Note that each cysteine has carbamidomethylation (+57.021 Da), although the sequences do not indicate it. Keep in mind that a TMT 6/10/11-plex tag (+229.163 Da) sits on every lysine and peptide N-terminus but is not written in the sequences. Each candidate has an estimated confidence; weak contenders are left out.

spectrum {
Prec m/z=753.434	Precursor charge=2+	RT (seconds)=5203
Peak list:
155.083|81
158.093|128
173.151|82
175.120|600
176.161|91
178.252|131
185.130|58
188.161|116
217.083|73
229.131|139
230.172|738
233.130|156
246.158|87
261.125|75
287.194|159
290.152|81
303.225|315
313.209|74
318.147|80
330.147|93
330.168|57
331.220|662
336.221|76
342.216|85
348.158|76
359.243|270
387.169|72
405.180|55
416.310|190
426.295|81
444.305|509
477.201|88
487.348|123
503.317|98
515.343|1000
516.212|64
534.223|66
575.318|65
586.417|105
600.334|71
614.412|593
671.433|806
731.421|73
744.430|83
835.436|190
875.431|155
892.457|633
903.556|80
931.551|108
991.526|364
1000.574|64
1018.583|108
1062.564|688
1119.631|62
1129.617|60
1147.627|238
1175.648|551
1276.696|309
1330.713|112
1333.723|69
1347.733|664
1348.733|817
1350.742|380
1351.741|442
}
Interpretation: TIAVGPYSELAR
P(correct): 0.99
Calculated mass: 1504.8452 Da; Intensity explained: 73%; Protein's organism: Desulfitobacterium hafniense; Precursor neutral mass: 1504.853 Da; Order not fixed by the main ion series: P6-Y7
Peak labels: 175.120 [y1]; 246.158 [y2]; 359.243 [y3]; 575.318 [y5]; 835.436 [y7]; 892.457 [y8]; 991.526 [y9]; 1062.564 [y10]; 1175.648 [y11]; 331.220 [b1]; 444.305 [b2]; 515.343 [b3]; 614.412 [b4]; 671.433 [b5]; 931.551 [b7]; 1018.583 [b8]; 1147.627 [b9]; 158.093 [y1-NH3]; 229.131 [y2-NH3]; 342.216 [y3-NH3]; 875.431 [y8-NH3]; 426.295 [b2-H2O]; 1000.574 [b8-H2O]; 1129.617 [b9-H2O]; 303.225 [a1]; 416.310 [a2]; 487.348 [a3]; 586.417 [a4]; 903.556 [a7]; 1119.631 [a9]; 744.430 [parent-H2O^2]; 155.083 [internal GP]; 185.130 [internal IA]; 217.083 [internal SE]; 233.130 [internal PY-CO]; 261.125 [internal PY]; 318.147 [internal GPY]; 330.147 [internal PYS-H2O]; 330.168 [internal SEL]; 348.158 [internal PYS]; 405.180 [internal GPYS]; 477.201 [internal PYSE]; 230.172 [tag ion]

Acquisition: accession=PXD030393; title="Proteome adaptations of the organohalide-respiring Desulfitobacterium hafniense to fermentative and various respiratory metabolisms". The biological source of the sample is Desulfitobacterium hafniense DCB-2. The sample: strain: DCB-2; material: cells; extract: OFF-Gel peptide fraction; fraction: 07. Proteins were digested with trypsin. The spectra come from Orbitrap Fusion Lumos, and fragmentation was by HCD.